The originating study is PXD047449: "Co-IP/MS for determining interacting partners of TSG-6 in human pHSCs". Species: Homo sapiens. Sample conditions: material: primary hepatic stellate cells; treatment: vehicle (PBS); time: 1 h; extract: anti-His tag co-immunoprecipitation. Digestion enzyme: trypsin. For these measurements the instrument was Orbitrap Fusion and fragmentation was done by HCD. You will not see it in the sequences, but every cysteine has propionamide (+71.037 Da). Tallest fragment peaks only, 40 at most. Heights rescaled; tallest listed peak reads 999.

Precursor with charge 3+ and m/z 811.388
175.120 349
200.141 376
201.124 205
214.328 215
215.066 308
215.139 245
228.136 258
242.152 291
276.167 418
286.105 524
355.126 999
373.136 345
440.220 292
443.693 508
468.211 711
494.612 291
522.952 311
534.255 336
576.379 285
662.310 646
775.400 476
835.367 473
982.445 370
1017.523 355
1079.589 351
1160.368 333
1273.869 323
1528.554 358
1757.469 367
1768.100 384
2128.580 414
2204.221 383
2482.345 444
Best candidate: [Formyl]-DAASLESQLQDTQELLQEETR [0.40]
Marked peaks: y1+ (175.120) | internal SL (201.124) | b2+ (215.066) | internal QL (242.152) | y2+ (276.167) | b3+ (286.105) | b4-H2O+ (355.126) | b4+ (373.136) | b5-H2O+ (468.211) | y4+ (534.255) | y5+ (662.310) | y6+ (775.400) | y8+ (1017.523)